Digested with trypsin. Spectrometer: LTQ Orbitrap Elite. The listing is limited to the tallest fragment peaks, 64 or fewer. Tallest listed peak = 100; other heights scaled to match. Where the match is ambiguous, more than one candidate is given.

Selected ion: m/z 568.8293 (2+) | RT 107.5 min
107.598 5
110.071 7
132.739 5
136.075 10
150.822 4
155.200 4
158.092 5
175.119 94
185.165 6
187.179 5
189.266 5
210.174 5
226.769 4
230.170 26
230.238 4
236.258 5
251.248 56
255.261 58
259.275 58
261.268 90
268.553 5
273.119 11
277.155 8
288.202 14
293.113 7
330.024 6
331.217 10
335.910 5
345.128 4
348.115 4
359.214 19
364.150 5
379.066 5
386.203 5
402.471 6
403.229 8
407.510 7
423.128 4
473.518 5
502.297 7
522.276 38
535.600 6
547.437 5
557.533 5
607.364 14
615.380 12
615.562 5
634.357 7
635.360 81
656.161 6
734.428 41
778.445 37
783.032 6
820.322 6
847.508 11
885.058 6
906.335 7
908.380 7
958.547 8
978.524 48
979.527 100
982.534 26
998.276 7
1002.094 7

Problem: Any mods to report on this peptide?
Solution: Yes. Present: a TMT 6/10/11-plex tag on the N-terminus.

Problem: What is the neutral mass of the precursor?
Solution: First m/z − 1.00728, then × 2: 1135.644 Da.

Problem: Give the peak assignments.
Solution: 175.119 [y1]; 403.229 [y3]; 502.297 [y4]; 615.380 [y5]; 778.445 [y6]; 359.214 [b1]; 522.276 [b2]; 635.360 [b3]; 734.428 [b4]; 847.508 [b5]; 158.092 [y1-NH3]; 273.119 [y2-NH3]; 386.203 [y3-NH3]; 331.217 [a1]; 607.364 [a3]; 136.075 [imm. Y]; 230.170 [tag ion]

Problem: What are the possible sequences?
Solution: [TMT6plex]-EYLVIDR
ID confidence: 99%
Lower-ranked matches: n/a